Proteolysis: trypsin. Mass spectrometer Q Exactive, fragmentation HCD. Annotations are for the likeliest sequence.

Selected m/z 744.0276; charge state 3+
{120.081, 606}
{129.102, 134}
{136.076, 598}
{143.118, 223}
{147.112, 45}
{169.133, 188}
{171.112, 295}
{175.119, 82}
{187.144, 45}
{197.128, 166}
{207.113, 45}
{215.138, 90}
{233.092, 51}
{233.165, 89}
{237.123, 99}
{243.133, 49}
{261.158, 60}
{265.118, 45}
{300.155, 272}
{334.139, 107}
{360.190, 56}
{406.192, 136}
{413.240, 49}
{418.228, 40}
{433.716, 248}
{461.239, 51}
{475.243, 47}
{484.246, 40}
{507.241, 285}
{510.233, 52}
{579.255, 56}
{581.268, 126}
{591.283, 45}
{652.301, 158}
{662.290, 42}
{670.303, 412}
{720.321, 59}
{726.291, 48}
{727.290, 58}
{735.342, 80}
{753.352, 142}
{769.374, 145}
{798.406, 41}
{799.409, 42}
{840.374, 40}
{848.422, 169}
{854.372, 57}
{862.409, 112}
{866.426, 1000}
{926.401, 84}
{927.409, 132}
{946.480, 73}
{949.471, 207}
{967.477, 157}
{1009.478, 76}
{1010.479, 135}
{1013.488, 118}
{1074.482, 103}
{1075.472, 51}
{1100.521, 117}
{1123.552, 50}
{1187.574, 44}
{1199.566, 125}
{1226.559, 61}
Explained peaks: 147.112 = y1 +K; 406.192 = y4 +GSD; 507.241 = y5 +T; 670.303 = y6 +Y; 769.374 = y7 +V; 1013.488 = y9 +FP; 1100.521 = y10 +S; 510.233 = b5; 581.268 = b6 +A; 652.301 = b7 +A; 753.352 = b8 +T; 866.426 = b9 +L; 433.716 = b9^2; 967.477 = b10 +T; 484.246 = b10^2; 862.409 = b16^2; 735.342 = b8-H2O; 848.422 = b9-H2O; 949.471 = b10-H2O; 475.243 = b10-H2O^2; 1199.566 = b12-H2O; 129.102 = a2; 169.133 = internal PV-CO; 187.144 = internal TL-CO; 197.128 = internal PV; 215.138 = internal TL; 237.123 = internal TY-CO; 265.118 = internal TY; 360.190 = internal PVY; 461.239 = internal PVYT; 120.081 = imm F; 136.076 = imm Y
Call: GVTDHAATLTYSFPVYTGSDK (very strong, 99%)
Modifications: none
Formula: C100H148N24O34
Monoisotopic mass: 2229.0590 Da
Matched intensity: 69%
Bonds covered: 13 of 20
Observed mass: 2229.061 Da